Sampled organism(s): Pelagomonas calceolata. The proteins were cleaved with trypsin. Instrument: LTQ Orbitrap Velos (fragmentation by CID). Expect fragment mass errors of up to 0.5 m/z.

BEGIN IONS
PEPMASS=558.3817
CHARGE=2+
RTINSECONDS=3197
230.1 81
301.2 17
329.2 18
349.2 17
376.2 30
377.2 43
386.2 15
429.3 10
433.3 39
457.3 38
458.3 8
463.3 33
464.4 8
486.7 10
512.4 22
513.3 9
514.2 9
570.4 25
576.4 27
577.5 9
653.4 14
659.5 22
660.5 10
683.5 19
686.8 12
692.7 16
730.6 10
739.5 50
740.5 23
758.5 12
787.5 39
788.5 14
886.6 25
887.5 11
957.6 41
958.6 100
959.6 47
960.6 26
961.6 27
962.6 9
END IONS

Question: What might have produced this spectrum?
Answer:
1. (tmt)-VGAILGK(tmt) - fairly confident
2. (tmt)-VGALLGK(tmt) - doubtful

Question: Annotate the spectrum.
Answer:
301.2,a1
329.2,b1
376.2,y1
386.2,b2
429.3,a3
433.3,y2
457.3,b3
458.3,b3 isotope
570.4,b4
659.5,y4
660.5,y4 isotope
683.5,b5
730.6,y5
787.5,y6
788.5,y6 isotope

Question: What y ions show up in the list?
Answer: y1, y2, y4, y5 and y6.